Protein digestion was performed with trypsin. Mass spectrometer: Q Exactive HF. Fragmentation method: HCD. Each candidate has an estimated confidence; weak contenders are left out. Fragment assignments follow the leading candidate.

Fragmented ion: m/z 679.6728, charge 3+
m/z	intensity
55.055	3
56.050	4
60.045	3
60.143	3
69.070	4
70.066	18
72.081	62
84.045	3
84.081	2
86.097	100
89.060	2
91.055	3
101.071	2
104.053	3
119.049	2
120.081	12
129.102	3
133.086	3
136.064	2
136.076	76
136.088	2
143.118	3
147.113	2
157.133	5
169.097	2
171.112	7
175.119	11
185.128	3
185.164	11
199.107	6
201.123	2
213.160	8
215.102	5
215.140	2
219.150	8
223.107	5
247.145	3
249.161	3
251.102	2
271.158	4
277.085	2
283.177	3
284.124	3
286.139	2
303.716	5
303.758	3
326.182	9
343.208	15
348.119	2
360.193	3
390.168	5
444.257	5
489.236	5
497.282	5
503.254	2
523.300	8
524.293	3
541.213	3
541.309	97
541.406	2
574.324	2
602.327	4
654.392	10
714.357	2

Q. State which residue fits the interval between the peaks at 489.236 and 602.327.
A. The spacing comes out at 113.091. That corresponds to leucine or isoleucine (L/I), residue mass 113.084.

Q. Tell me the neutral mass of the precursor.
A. Using (m/z − 1.00728) × 3, the mass is 2035.997 Da.

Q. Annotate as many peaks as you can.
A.
60.045 → immonium S
70.066 → immonium P
72.081 → immonium V
84.045 → immonium E-H2O
86.097 → immonium L/I
104.053 → immonium M
136.076 → immonium Y
143.118 → int. AV-CO
169.097 → int. PA
171.112 → int. AV
175.119 → y1
185.164 → a2
199.107 → int. PT
213.160 → b2
215.102 → int. VD
223.107 → int. SY-CO
251.102 → int. SY
271.158 → y5++
277.085 → int. M(ox)E
286.139 → int. DAV
326.182 → y3-NH3
343.208 → y3
360.193 → b3
390.168 → int. IM(ox)E
444.257 → y4
489.236 → b4
503.254 → int. IM(ox)EL
523.300 → y5-H2O
541.309 → y5
574.324 → a5
602.327 → b5
654.392 → y6

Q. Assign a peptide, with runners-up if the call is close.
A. VIM(ox)ELMDAVDSYIPTPAR
P(correct): 99%

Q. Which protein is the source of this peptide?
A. Elongation factor Tu (tuf, A0A3F3H228), residues 188 to 205.

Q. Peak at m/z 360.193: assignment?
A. The peak at m/z 360.193 is the ion b3, which here means the first 3 residues (VIM), charge 1+.